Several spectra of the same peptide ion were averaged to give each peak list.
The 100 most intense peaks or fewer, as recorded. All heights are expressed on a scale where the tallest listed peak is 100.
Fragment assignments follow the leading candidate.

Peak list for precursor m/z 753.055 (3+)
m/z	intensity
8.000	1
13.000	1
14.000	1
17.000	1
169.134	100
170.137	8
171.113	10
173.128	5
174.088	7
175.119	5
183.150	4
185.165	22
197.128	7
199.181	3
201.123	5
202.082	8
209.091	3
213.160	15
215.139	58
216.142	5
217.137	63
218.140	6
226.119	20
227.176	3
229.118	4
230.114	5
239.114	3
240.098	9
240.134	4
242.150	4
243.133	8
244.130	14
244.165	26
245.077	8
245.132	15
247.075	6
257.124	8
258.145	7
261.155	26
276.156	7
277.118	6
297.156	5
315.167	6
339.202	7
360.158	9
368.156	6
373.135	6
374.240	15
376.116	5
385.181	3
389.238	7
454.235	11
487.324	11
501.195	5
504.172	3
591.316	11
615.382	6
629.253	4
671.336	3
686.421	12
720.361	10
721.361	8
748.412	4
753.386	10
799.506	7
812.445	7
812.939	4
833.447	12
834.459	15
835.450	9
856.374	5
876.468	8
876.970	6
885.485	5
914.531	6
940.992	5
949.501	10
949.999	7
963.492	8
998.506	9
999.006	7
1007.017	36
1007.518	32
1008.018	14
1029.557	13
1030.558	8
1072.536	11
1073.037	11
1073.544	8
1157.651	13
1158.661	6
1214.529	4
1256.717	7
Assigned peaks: 261.155 y2 +NK, 374.240 y3 +L, 487.324 y4 +L, 244.165 y4(2+), 615.382 y5 +Q, 686.421 y6 +A, 799.506 y7 +I, 914.531 y8 +D, 1029.557 y9 +D, 1157.651 y10 +K, 1256.717 y11 +V, 949.501 y16(2+), 1007.017 y17(2+) +D, 1072.536 y18(2+) +M, 245.132 b2 +LM, 360.158 b3 +D, 244.130 y2-NH3, 748.412 y13-NH3(2+), 812.445 y14-NH3(2+), 876.468 y15-NH3(2+), 940.992 y16-NH3(2+), 998.506 y17-NH3(2+), 217.137 a2, 199.181 int. LL-CO, 201.123 int. DI-CO, 227.176 int. LL, 229.118 int. DI, 242.150 int. QL, 245.077 int. DE, 247.075 int. MD, 257.124 int. QQ, 373.135 int. DEQ, 376.116 int. MDE, 385.181 int. QQQ, 501.195 int. DEQQ, 504.172 int. MDEQ, 218.140 a2 iso1, 812.939 y14-NH3(2+) iso1, 876.970 y15-NH3(2+) iso1, 949.999 y16(2+) iso1, 999.006 y17-NH3(2+) iso1, 1007.518 y17(2+) iso1, 1008.018 y17(2+) iso2, 1030.558 y9 iso1, 1073.037 y18(2+) iso1, 1073.544 y18(2+) iso2, 1158.661 y10 iso1
Assignment: LMDEQQQQVKDDIAQLLNK (firm, 99%)
Modified residues: none | Chemical formula: C95H161N27O34S | Share of listed intensity explained: 52% | Bond coverage: 13 of 18 | Protein's organism: Escherichia coli | Order taken from the database: E4-Q8, N18-K19

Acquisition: This sample is of Escherichia coli origin. How were the ions fragmented? By HCD.